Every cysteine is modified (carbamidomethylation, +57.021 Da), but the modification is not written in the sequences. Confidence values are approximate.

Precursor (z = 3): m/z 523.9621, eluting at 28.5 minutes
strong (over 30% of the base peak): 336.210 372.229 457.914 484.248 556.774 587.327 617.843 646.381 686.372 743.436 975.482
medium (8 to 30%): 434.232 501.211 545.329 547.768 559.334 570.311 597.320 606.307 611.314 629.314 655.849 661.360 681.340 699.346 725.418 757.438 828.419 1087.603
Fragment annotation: 545.329 [y5+], 646.381 [y6+ +T], 743.436 [y7+ +P], 1087.603 [y10+ +SEK], 617.843 [y11++ +F], 686.372 [y12++ +H], 457.914 [y12+++], 336.210 [b3+ +VVH], 570.311 [b5+ +FS], 699.346 [b6+ +E], 655.849 [b12++], 725.418 [y7-H2O+], 681.340 [b6-H2O+], 501.211 [int. HFSE]
Rank 1: VVHFSEKPTGIDLK (0.99)
Calculated mass: 1568.8562 Da
Explained intensity: 57%
Bonds covered: 9 of 13

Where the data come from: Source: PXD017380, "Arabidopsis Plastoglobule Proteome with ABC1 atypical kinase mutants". The material is from Arabidopsis thaliana. The sample: strain: Col-0; time: 2.5 weeks growth; medium: soil, 16 hour photoperiod. The enzyme used for digestion was trypsin. Tandem mass spectra were obtained on Q Exactive.